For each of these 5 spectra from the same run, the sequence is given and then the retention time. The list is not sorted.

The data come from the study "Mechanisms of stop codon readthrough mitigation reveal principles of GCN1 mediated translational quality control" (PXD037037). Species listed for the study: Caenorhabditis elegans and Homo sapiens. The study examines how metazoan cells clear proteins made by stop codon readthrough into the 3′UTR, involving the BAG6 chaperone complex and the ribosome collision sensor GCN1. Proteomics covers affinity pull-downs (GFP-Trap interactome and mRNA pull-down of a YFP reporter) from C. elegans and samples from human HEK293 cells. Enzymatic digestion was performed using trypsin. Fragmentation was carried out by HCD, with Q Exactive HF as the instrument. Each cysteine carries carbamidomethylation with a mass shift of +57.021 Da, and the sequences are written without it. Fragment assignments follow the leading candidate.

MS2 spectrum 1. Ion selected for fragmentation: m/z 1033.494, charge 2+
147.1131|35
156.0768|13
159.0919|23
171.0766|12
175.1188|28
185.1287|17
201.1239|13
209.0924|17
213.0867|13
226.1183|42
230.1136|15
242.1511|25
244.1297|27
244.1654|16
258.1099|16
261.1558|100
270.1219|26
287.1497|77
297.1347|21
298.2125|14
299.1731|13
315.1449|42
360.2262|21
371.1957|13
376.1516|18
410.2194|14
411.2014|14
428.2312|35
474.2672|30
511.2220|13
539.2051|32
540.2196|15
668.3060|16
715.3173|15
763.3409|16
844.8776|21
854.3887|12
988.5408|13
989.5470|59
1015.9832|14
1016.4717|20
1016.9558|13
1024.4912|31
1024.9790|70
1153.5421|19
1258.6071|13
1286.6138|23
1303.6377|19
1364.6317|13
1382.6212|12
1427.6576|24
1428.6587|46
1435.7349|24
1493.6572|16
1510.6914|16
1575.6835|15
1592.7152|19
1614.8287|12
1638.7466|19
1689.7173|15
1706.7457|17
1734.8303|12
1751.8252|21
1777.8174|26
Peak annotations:
| m/z | ion |
|---|---|
| 147.1131 | y1 +K |
| 261.1558 | y2 +N |
| 360.2262 | y3 +V |
| 474.2672 | y4 +N |
| 763.3409 | y6 +CE |
| 1153.5421 | y9 +RYA |
| 1510.6914 | y12 +EID |
| 1638.7466 | y13 +Q |
| 1751.8252 | y14 +L |
| 315.1449 | b2 +QW |
| 428.2312 | b3 +L |
| 1303.6377 | b10 |
| 1592.7152 | b12 +CE |
| 1706.7457 | b13 +N |
| 244.1297 | y2-NH3 |
| 1364.6317 | y11-NH3 |
| 1493.6572 | y12-NH3 |
| 1734.8303 | y14-NH3 |
| 297.1347 | b2-H2O |
| 410.2194 | b3-H2O |
| 411.2014 | b3-NH3 |
| 668.3060 | b5-NH3 |
| 1286.6138 | b10-NH3 |
| 1575.6835 | b12-NH3 |
| 1689.7173 | b13-NH3 |
| 844.8776 | b13-H2O++ |
| 287.1497 | a2 |
| 1024.4912 | precursor-H2O++ |
| 1024.9790 | precursor-NH3++ |
| 230.1136 | internal QE-CO |
| 242.1511 | internal LQ |
| 258.1099 | internal QE |
| 159.0919 | immonium W |
Possible sequences:
1. QWLQEIDRYACENVNK (prob. 0.99)
Elution time: 116.7 minutes

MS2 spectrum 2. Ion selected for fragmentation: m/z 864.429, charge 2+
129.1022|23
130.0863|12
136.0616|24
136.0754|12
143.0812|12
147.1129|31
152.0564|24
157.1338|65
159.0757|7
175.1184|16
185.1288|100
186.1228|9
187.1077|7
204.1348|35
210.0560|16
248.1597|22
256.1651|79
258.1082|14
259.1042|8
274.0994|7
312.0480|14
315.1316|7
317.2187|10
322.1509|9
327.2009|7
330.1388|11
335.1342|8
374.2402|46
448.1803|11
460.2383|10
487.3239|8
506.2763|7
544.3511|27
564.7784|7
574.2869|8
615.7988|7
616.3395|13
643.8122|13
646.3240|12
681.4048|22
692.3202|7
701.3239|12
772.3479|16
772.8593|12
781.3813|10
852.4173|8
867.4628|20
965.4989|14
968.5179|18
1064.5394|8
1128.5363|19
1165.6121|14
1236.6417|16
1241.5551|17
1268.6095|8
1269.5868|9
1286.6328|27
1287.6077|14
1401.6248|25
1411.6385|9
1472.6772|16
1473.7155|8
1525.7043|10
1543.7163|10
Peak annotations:
| m/z | ion |
|---|---|
| 147.1129 | y1 +K |
| 204.1348 | y2 +G |
| 317.2187 | y3 +L |
| 374.2402 | y4 +G |
| 487.3239 | y5 +I |
| 544.3511 | y6 +G |
| 681.4048 | y7 +H |
| 867.4628 | y9 +GE |
| 968.5179 | y10 +T |
| 1128.5363 | y11 +C |
| 564.7784 | y11++ |
| 1286.6328 | y13 +GT |
| 643.8122 | y13++ |
| 1401.6248 | y14 +D |
| 701.3239 | y14++ |
| 1472.6772 | y15 +A |
| 1543.7163 | y16 +A |
| 185.1288 | b2 +AL |
| 256.1651 | b3 +A |
| 327.2009 | b4 +A |
| 1411.6385 | b15 |
| 129.1022 | y1-H2O |
| 130.0863 | y1-NH3 |
| 186.1228 | y2-H2O |
| 187.1077 | y2-NH3 |
| 1268.6095 | y13-H2O |
| 1269.5868 | y13-NH3 |
| 692.3202 | y14-H2O++ |
| 1525.7043 | y16-H2O |
| 157.1338 | a2 |
| 143.0812 | internal AA |
| 159.0757 | internal GT |
| 258.1082 | internal AAD |
| 315.1316 | internal AADG |
Possible sequences:
1. ALAADGTCTGEHGIGLGK (prob. 0.99)
Elution time: 63.2 minutes

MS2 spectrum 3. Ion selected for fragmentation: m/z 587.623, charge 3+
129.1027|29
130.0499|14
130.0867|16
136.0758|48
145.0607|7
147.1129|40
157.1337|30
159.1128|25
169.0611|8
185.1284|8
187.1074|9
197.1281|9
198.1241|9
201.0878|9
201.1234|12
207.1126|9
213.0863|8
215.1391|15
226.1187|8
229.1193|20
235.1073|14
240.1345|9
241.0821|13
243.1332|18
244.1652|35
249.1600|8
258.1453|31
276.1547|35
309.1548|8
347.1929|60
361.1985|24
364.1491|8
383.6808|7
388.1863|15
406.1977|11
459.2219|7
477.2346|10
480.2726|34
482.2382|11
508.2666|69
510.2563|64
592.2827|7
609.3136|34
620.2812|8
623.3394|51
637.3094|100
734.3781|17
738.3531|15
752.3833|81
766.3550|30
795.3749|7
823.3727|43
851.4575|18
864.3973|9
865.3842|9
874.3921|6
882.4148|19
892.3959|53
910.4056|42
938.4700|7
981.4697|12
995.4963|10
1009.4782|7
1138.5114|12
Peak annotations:
| m/z | ion |
|---|---|
| 147.1129 | y1 +K |
| 276.1547 | y2 +E |
| 347.1929 | y3 +A |
| 510.2563 | y4 +Y |
| 623.3394 | y5 +L |
| 752.3833 | y6 +E |
| 851.4575 | y7 +V |
| 995.4963 | y9 +GS |
| 361.1985 | b3 +RFG |
| 508.2666 | b4 +F |
| 637.3094 | b5 +E |
| 766.3550 | b6 +E |
| 383.6808 | b6++ |
| 823.3727 | b7 +G |
| 910.4056 | b8 +S |
| 1009.4782 | b9 +V |
| 1138.5114 | b10 +E |
| 129.1027 | y1-H2O |
| 130.0867 | y1-NH3 |
| 258.1453 | y2-H2O |
| 734.3781 | y6-H2O |
| 620.2812 | b5-NH3 |
| 892.3959 | b8-H2O |
| 480.2726 | a4 |
| 609.3136 | a5 |
| 738.3531 | a6 |
| 795.3749 | a7 |
| 882.4148 | a8 |
| 145.0607 | internal GS |
| 159.1128 | internal SV-CO |
| 187.1074 | internal SV |
| 201.0878 | internal AE |
| 201.1234 | internal VE-CO |
| 207.1126 | internal YA-CO |
| 215.1391 | internal EL-CO |
| 229.1193 | internal VE |
| 235.1073 | internal YA |
| 243.1332 | internal EL |
| 364.1491 | internal YAE |
| 388.1863 | internal ELY-H2O |
| 406.1977 | internal ELY |
| 477.2346 | internal ELYA |
| 136.0758 | immonium Y |
Possible sequences:
1. RFGFEEGSVELYAEK (prob. 0.99)
Elution time: 105.7 minutes

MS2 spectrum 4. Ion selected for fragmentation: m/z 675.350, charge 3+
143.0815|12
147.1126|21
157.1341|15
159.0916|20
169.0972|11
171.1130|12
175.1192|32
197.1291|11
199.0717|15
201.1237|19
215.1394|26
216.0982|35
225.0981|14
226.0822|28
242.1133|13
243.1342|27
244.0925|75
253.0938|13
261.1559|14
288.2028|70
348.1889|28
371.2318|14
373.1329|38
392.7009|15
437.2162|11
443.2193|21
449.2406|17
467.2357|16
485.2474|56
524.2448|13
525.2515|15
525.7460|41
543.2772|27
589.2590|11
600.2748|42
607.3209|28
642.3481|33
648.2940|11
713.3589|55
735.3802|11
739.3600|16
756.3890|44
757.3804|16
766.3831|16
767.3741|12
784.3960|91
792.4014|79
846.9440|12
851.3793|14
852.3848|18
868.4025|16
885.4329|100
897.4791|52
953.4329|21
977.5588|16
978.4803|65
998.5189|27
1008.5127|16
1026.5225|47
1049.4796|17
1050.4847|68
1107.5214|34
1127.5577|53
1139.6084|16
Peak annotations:
| m/z | ion |
|---|---|
| 147.1126 | y1 +K |
| 261.1559 | y2 +N |
| 348.1889 | y3 +S |
| 485.2474 | y4 +H |
| 600.2748 | y5 +D |
| 713.3589 | y6 +L |
| 784.3960 | y7 +A |
| 392.7009 | y7++ |
| 897.4791 | y8 +I |
| 449.2406 | y8++ |
| 1026.5225 | y9 +E |
| 1139.6084 | y10 +L |
| 371.2318 | b3 +KLE |
| 543.2772 | b5 +GD |
| 642.3481 | b6 +V |
| 756.3890 | b7 +N |
| 885.4329 | b8 +E |
| 443.2193 | b8++ |
| 998.5189 | b9 +L |
| 1127.5577 | b10 +E |
| 467.2357 | y4-H2O |
| 766.3831 | y7-H2O |
| 767.3741 | y7-NH3 |
| 1008.5127 | y9-H2O |
| 739.3600 | b7-NH3 |
| 868.4025 | b8-NH3 |
| 215.1394 | internal LE-CO |
| 216.0982 | internal NE-CO |
| 225.0981 | internal HS |
| 226.0822 | internal NE-H2O |
| 243.1342 | internal LE |
| 244.0925 | internal NE |
| 253.0938 | internal DH |
| 437.2162 | internal ALDH |
Possible sequences:
1. KLEGDVNELEIALDHSNK (prob. 0.99)
Elution time: 103.9 minutes

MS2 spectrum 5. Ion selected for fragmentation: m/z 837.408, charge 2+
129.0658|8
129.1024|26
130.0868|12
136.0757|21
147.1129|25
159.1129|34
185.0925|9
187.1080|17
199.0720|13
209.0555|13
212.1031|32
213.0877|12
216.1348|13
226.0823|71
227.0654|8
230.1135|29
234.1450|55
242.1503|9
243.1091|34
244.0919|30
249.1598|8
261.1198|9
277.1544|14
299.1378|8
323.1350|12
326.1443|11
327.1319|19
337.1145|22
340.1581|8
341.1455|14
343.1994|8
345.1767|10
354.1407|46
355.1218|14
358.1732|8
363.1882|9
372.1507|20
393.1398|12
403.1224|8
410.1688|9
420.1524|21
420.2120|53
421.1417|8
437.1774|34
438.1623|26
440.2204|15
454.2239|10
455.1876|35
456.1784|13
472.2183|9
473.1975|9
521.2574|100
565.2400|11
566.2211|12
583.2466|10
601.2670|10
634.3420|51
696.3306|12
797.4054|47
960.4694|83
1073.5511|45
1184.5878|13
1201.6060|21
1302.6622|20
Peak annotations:
| m/z | ion |
|---|---|
| 147.1129 | y1 +K |
| 234.1450 | y2 +S |
| 363.1882 | y3 +E |
| 420.2120 | y4 +G |
| 521.2574 | y5 +T |
| 634.3420 | y6 +I |
| 797.4054 | y7 +Y |
| 960.4694 | y8 +Y |
| 1073.5511 | y9 +I |
| 1201.6060 | y10 +Q |
| 1302.6622 | y11 +T |
| 244.0919 | b2 +EN |
| 372.1507 | b3 +Q |
| 473.1975 | b4 +T |
| 129.1024 | y1-H2O |
| 130.0868 | y1-NH3 |
| 216.1348 | y2-H2O |
| 345.1767 | y3-H2O |
| 472.2183 | y8-NH3++ |
| 1184.5878 | y10-NH3 |
| 226.0823 | b2-H2O |
| 227.0654 | b2-NH3 |
| 354.1407 | b3-H2O |
| 355.1218 | b3-NH3 |
| 455.1876 | b4-H2O |
| 456.1784 | b4-NH3 |
| 583.2466 | b5-H2O |
| 696.3306 | b6-H2O |
| 212.1031 | internal QT-H2O |
| 230.1135 | internal QT |
| 242.1503 | internal QI |
| 243.1091 | internal NQ |
| 249.1598 | internal IY-CO |
| 277.1544 | internal IY |
| 299.1378 | internal YY-CO |
| 327.1319 | internal YY |
| 343.1994 | internal TQI |
| 358.1732 | internal QTQ |
| 440.2204 | internal IYY |
| 136.0757 | immonium Y |
Possible sequences:
1. ENQTQIYYITGESK (prob. 0.99)
Elution time: 81.5 minutes